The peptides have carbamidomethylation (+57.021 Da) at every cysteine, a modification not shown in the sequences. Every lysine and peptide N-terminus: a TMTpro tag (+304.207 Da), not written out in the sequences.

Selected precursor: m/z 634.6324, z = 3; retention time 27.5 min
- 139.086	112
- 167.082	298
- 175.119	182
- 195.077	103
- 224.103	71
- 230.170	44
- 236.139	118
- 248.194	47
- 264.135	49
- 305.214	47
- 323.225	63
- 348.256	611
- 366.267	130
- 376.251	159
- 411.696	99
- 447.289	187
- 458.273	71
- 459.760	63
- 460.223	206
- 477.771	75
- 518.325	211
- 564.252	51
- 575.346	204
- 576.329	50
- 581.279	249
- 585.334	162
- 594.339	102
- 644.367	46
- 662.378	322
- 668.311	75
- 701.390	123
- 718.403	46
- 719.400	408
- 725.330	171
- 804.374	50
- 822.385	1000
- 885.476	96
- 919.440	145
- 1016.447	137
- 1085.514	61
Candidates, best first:
1. AAAGSGPS[+79.9663]PPGSPGHDR: confident, 99%
Formula: C70[13C]7H122N23[15N]2O29P; Calculated monoisotopic mass: 1900.8753 Da; Precursor error: +0.0 ppm; Bonds covered: 12 of 16; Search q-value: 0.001; From protein: Phosphatidylinositol 4-kinase type 2-alpha (PI4K2A, Q9BTU6); Location: 40-56; Protein's organism: Homo sapiens; Neutral mass: 1900.875 Da; Order not fixed by the main ion series: P7-S8, P13-D16
Fragment ions:
- 139.086	112 ?
- 167.082	298 ?
- 175.119	182 y1
- 195.077	103 ?
- 224.103	71 ?
- 230.170	44 ?
- 236.139	118 ?
- 248.194	47 ?
- 264.135	49 ?
- 305.214	47 tag ion
- 323.225	63 ?
- 348.256	611 a1
- 366.267	130 ?
- 376.251	159 b1
- 411.696	99 y8²⁺
- 447.289	187 b2
- 458.273	71 ?
- 459.760	63 ?
- 460.223	206 y9²⁺
- 477.771	75 ?
- 518.325	211 b3
- 564.252	51 y5-NH3
- 575.346	204 b4
- 576.329	50 ?
- 581.279	249 y5
- 585.334	162 ?
- 594.339	102 ?
- 644.367	46 b5-H2O
- 662.378	322 b5
- 668.311	75 y6
- 701.390	123 b6-H2O
- 718.403	46 ?
- 719.400	408 b6
- 725.330	171 y7
- 804.374	50 y8-H2O
- 822.385	1000 y8
- 885.476	96 b8-H3PO4
- 919.440	145 y9
- 1016.447	137 ?
- 1085.514	61 y11-H3PO4

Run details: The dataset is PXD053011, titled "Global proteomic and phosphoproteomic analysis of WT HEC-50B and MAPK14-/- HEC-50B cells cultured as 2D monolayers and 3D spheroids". The biological source of the sample is Homo sapiens. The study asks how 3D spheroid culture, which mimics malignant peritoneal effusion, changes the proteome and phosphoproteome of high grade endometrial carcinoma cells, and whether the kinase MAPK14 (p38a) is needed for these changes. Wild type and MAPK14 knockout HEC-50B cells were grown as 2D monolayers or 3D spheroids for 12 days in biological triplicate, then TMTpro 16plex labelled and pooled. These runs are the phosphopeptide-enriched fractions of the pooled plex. Peptides were produced with trypsin as the protease. The fragmentation method was HCD, and the measurements were made on Orbitrap Exploris 480.